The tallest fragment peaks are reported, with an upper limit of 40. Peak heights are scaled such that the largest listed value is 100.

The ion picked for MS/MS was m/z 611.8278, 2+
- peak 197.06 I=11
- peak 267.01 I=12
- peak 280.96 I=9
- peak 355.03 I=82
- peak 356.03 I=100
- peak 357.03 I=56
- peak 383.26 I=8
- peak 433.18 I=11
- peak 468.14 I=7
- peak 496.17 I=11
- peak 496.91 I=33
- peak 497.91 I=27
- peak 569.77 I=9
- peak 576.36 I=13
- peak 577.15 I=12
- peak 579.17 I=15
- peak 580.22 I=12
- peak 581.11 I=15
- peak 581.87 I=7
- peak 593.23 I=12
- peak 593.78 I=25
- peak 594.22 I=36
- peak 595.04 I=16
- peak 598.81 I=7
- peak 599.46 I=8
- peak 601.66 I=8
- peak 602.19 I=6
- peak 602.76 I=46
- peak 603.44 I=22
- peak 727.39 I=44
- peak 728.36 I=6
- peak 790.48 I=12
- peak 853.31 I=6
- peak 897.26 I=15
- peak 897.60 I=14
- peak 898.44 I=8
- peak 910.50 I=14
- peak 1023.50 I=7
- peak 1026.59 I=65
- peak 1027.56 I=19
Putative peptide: PVEGIFFGTQK [0.99]
Molecular formula: C58H87N13O16; Calculated mass: 1221.6394 Da; Precursor error: +1.4 ppm; Bond coverage: 5 of 10; Measured neutral mass: 1221.641 Da
What each peak is:
- peak 197.06 I=11 <b2>
- peak 267.01 I=12 <?>
- peak 280.96 I=9 <?>
- peak 355.03 I=82 <?>
- peak 356.03 I=100 <?>
- peak 357.03 I=56 <?>
- peak 383.26 I=8 <b4>
- peak 433.18 I=11 <y4>
- peak 468.14 I=7 <a5>
- peak 496.17 I=11 <b5>
- peak 496.91 I=33 <?>
- peak 497.91 I=27 <?>
- peak 569.77 I=9 <?>
- peak 576.36 I=13 <?>
- peak 577.15 I=12 <?>
- peak 579.17 I=15 <?>
- peak 580.22 I=12 <?>
- peak 581.11 I=15 <?>
- peak 581.87 I=7 <?>
- peak 593.23 I=12 <?>
- peak 593.78 I=25 <?>
- peak 594.22 I=36 <?>
- peak 595.04 I=16 <?>
- peak 598.81 I=7 <?>
- peak 599.46 I=8 <?>
- peak 601.66 I=8 <?>
- peak 602.19 I=6 <?>
- peak 602.76 I=46 <p-H2O^2>
- peak 603.44 I=22 <?>
- peak 727.39 I=44 <y6>
- peak 728.36 I=6 <y6+i>
- peak 790.48 I=12 <b7>
- peak 853.31 I=6 <?>
- peak 897.26 I=15 <y8>
- peak 897.60 I=14 <?>
- peak 898.44 I=8 <?>
- peak 910.50 I=14 <?>
- peak 1023.50 I=7 <?>
- peak 1026.59 I=65 <y9>
- peak 1027.56 I=19 <y9+i>

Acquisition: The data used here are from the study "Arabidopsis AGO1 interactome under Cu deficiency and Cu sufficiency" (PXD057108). Sample organism: Arabidopsis thaliana. The study searches for proteins interacting with ARGONAUTE 1 (AGO1) in Arabidopsis seedlings grown under copper deficiency or copper sufficiency. Twin-Strep-tagged AGO1 complexes from independent transgenic lines were affinity purified and identified by tandem MS, with a TST-GFP line as a control for nonspecific binding. The sample: strain: Col-0; material: seedlings; time: 12 days growth; extract: Strep-Tactin affinity purification of TST-AGO1 complexes. Digestion of the proteins employed trypsin. The peptide ions were fragmented by CID; the mass spectrometer was Orbitrap Fusion. Expect fragment mass errors of up to 0.5 m/z.